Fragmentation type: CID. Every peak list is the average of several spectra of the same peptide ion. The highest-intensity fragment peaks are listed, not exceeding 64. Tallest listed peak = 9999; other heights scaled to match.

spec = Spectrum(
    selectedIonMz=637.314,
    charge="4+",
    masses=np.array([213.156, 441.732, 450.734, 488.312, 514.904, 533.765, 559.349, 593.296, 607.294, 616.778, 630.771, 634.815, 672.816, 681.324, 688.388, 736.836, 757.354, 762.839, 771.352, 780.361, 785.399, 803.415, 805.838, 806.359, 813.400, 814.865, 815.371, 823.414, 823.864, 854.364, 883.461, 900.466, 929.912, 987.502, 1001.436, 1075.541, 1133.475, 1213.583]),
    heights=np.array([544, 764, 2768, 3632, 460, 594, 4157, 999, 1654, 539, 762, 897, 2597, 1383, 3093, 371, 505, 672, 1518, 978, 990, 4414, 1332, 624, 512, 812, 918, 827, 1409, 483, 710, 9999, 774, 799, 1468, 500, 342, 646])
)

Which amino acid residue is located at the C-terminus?
R = arginine.

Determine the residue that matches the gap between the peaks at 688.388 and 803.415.
gap=115.027; residue=aspartate (D); residue mass=115.027

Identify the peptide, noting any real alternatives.
LVTDKHEWGFMQSSPDEASLLR
Assignment confidence: 0.99
Could also be: none in contention

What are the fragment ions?
213.156 = b2, 441.732 = y8-18(2+), 450.734 = y8(2+), 488.312 = y4, 533.765 = b9(2+), 559.349 = y5, 607.294 = b10(2+), 672.816 = b11(2+), 688.388 = y6, 736.836 = b12(2+), 771.352 = b13-18(2+), 780.361 = b13(2+), 785.399 = y7-18, 803.415 = y7, 814.865 = b14-18(2+), 815.371 = b14-17(2+), 823.414 = b7, 823.864 = b14(2+), 900.466 = y8, 929.912 = b16(2+), 987.502 = y9, 1213.583 = b10

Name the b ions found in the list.
b2, b7, b9, b10, b11, b12, b13, b14 and b16.

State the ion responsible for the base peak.
m/z 900.466 is labelled y8, which refers to the last 8 residues (PDEASLLR), charge 1+.

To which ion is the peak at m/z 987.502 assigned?
What appears at m/z 987.502 is y9, namely the last 9 residues (SPDEASLLR), charge 1+.